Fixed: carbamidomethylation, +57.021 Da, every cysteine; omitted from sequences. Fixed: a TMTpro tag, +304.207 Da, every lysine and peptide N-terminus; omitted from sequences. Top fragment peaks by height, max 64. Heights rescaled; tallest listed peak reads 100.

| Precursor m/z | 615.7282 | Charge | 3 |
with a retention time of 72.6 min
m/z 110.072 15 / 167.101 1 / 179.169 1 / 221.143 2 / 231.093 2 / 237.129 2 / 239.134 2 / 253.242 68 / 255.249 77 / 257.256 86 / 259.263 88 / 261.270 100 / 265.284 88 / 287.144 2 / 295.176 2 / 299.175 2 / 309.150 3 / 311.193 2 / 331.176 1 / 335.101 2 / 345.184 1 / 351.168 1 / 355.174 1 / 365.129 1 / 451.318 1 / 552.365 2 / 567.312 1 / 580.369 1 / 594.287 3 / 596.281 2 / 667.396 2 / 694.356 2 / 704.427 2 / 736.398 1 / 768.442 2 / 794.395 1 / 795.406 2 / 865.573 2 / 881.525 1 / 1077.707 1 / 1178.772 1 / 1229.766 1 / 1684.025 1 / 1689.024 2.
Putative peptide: KQVLTSEK
Match confidence: good, 90%
Mods: only the fixed ones
Molecular formula: C64[13C]21H148N14[15N]6O23
Intensity explained: 2%
Observed mass: 1844.163 Da
Ion assignments: y1 (451.318), y2 (580.369), y3 (667.396), y4 (768.442), b2 (865.573), y5 (881.525), b5 (1178.772)

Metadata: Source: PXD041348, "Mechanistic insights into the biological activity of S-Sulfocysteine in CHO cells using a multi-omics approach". Sample: Cricetulus griseus. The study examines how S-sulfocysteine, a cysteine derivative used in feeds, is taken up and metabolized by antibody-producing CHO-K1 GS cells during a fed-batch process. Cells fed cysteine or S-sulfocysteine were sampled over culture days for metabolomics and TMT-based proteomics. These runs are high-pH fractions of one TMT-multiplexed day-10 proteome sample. Sample conditions: run type: fraction series; strain: CHO-K1 GS; material: cells; extract: tryptic peptides, high pH reversed-phase fraction; fraction: fraction 4. Proteins were proteolysed with trypsin. The mass spectrometer was timsTOF Pro.